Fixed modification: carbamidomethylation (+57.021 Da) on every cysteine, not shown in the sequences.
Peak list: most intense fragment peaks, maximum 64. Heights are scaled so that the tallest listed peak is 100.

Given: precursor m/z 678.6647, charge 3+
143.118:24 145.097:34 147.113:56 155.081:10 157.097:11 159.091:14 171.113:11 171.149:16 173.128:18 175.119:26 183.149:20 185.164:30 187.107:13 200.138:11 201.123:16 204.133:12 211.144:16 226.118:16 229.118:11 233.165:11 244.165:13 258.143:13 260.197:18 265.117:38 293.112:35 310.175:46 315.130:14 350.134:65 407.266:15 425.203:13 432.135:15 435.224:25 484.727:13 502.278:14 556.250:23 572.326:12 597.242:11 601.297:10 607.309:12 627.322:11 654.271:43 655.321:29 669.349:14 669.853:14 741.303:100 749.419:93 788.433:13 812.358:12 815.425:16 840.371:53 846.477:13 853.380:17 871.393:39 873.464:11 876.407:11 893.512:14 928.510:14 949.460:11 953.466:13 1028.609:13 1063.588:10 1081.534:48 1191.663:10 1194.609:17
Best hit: GVDFHVSEPLLVSGGDDYK
Match confidence: confident
Could also be: none in contention
Chemical formula: C91H136N22O31 | Monoisotopic mass: 2032.9742 Da | Error: -0.9 ppm | Share of listed intensity explained: 37% | Taxon: Phaeodactylum tricornutum | Observed mass: 2032.972 Da | Residues the ladder does not order: G1-V2, D3-H5, S7-E8, G14-D16
Peak identities:
  741.303 y7
  147.113 y1
  840.371 y8
  1081.534 b10
  310.175 y2
  654.271 y6
  871.393 b8
  655.321 b6
  556.250 b5
  853.380 b8-H2O
  1194.609 b11
  484.727 b9++
  425.203 y3
  157.097 b2
  627.322 a6

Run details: organism=Phaeodactylum tricornutum. Conditions of this sample: material: cells. The proteins underwent trypsin digestion. Tandem mass spectra were obtained on Q Exactive Plus.